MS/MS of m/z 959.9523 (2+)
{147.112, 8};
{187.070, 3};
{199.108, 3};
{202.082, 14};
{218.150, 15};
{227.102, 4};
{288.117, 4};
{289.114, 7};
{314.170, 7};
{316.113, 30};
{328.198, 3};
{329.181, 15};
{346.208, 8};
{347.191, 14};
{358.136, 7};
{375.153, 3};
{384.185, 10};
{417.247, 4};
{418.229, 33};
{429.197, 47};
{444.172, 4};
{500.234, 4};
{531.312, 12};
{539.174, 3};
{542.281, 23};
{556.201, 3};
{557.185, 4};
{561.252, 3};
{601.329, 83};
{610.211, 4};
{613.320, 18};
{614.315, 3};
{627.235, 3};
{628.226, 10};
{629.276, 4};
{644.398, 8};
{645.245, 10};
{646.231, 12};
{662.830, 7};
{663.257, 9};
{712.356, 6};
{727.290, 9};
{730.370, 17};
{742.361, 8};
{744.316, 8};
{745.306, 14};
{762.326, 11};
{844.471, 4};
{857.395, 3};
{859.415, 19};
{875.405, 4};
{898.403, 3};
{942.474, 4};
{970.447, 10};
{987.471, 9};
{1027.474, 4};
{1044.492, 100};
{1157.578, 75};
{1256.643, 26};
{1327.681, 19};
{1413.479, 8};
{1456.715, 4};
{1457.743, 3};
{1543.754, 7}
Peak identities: 147.11 = y1 +K | 218.15 = y2 +A | 346.21 = y3 +Q | 417.25 = y4 +A | 601.33 = y6 +PS | 730.37 = y7 +E | 859.42 = y8 +E | 987.47 = y9 +Q | 1044.49 = y10 +G | 1157.58 = y11 +L | 1256.64 = y12 +V | 1327.68 = y13 +A | 1456.72 = y14 +E | 1543.75 = y15 +S | 202.08 = b2 +SN | 289.11 = b3 +S | 663.26 = b7 | 762.33 = b8 +V | 875.41 = b9 +L | 328.20 = y3-18 | 329.18 = y3-17 | 712.36 = y7-18 | 970.45 = y9-17 | 1027.47 = y10-17 | 358.14 = b4-18 | 645.25 = b7-18 | 646.23 = b7-17 | 744.32 = b8-18 | 857.40 = b9-18 | 199.11 = internal EP-28 | 227.10 = internal EP | 288.12 = internal SEA | 384.19 = internal PSAQ | 444.17 = internal GQEE
Best match: SNSSSEAVLGQEEPSAQAK
Confidence: confident
Modifications: none; Molecular formula: C77H127N23O34; Monoisotopic mass: 1917.8916 Da; Matched intensity: 64%; Backbone bonds with an ion: 16 of 18; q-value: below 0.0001; Stretches of unproven order: S1-N2, P14-S15

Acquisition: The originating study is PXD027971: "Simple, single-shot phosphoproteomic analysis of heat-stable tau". Species in the dataset: Macaca mulatta and Rattus norvegicus. The sample: material: dorsolateral prefrontal cortex; time: 19.5 years of age; age group: aged, low tau phosphorylation; extract: heat-stable fraction, total lysate (unenriched). Digestion enzyme: trypsin. MS used: Q Exactive.